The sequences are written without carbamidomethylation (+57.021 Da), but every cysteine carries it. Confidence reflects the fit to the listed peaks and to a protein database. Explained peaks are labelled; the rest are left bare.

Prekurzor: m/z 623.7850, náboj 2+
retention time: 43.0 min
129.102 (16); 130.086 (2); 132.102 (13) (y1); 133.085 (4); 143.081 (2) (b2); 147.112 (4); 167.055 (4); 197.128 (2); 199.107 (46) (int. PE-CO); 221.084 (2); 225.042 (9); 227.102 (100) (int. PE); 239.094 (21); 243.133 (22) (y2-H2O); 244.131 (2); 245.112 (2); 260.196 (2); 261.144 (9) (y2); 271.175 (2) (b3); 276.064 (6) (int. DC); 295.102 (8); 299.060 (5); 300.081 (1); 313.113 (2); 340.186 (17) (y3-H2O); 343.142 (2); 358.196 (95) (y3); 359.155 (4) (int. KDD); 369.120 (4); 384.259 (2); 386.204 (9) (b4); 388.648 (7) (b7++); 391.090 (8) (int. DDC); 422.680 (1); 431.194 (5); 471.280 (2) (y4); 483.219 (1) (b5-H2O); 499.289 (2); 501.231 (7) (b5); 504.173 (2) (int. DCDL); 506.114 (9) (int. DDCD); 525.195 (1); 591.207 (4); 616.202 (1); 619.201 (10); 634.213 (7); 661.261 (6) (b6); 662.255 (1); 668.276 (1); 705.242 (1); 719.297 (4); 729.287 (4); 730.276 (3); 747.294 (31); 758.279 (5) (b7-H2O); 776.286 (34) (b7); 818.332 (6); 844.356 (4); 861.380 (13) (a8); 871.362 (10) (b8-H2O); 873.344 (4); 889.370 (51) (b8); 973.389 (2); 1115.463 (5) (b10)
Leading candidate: AAKDDCDLPEL [0.99]
Modifications: only the fixed ones | Error: +0.6 ppm | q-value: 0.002 | Cleavage: one end was not made by the enzyme | Order not fixed by the main ion series: none

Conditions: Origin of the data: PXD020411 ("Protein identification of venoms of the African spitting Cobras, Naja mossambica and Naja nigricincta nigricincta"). The study covers Naja mossambica and Naja nigricincta nigricincta. Conditions of this sample: material: venom; extract: unstained SDS-PAGE, in-gel trypsin digestion; method: DDA re-run with precursor exclusion list. The digestion used trypsin.